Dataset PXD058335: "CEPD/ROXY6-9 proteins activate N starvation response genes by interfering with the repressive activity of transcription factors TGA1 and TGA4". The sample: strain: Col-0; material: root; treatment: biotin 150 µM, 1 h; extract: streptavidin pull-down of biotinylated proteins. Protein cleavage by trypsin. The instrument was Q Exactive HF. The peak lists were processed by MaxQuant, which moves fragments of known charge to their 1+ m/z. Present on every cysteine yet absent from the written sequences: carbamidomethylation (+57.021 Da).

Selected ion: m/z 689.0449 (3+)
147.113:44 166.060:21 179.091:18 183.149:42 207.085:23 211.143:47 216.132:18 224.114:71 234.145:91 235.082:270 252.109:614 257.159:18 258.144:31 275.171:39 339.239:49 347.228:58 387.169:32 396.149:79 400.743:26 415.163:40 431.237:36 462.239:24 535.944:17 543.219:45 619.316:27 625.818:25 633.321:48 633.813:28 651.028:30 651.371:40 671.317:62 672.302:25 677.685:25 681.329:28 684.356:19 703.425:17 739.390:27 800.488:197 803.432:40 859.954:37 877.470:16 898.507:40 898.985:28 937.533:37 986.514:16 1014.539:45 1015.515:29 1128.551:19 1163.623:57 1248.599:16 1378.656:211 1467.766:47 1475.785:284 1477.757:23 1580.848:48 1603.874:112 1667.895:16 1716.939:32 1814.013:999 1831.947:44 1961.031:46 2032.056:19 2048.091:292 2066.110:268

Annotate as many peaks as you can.
147.113: y1 | 183.149: int. PI-CO | 211.143: int. PI | 216.132: y2-H2O | 224.114: a2 | 234.145: y2 | 235.082: b2-NH3 | 252.109: b2 | 339.239: int. PIK | 347.228: y3 | 400.743: y8++ | 462.239: b4 | 633.321: b11++ | 651.028: y18+++ | 703.425: y7 | 800.488: y8 | 859.954: b16++ | 898.507: y17-H2O++ | 898.985: y17-NH3++ | 937.533: y9 | 1163.623: y11 | 1248.599: b11-NH3 | 1475.785: y14 | 1603.874: y15 | 1716.939: y16 | 1814.013: y17 | 1831.947: b17

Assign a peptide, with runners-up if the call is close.
NHPIKPQSPEHPGSVILSK (prob. 99%)